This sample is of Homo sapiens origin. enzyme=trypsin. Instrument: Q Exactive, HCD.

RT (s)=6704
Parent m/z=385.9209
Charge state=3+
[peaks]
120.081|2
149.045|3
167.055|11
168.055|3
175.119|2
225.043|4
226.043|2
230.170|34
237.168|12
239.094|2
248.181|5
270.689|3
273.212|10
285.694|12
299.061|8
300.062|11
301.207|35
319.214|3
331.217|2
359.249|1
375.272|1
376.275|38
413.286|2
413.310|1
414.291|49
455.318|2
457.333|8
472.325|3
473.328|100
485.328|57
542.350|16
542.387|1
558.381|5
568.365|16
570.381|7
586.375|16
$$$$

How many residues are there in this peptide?
It has 7 residues.

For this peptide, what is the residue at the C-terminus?
Lysine, written K.

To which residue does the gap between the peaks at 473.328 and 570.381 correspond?
Between the peaks lies a gap of 97.053, matching proline (P), for which the residue mass is 97.053.

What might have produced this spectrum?
(+229.16)-ALATPPK(+229.16), 0.98

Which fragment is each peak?
376.275 = y1, 473.328 = y2, 237.168 = y2²⁺, 570.381 = y3, 285.694 = y3²⁺, 301.207 = b1, 414.291 = b2, 485.328 = b3, 586.375 = b4, 359.249 = y1-NH3, 455.318 = y2-H2O, 568.365 = b4-H2O, 273.212 = a1, 457.333 = a3, 558.381 = a4, 230.170 = whole tag

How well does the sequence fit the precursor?
The computed m/z is 385.9216; the error is therefore -1.7 ppm.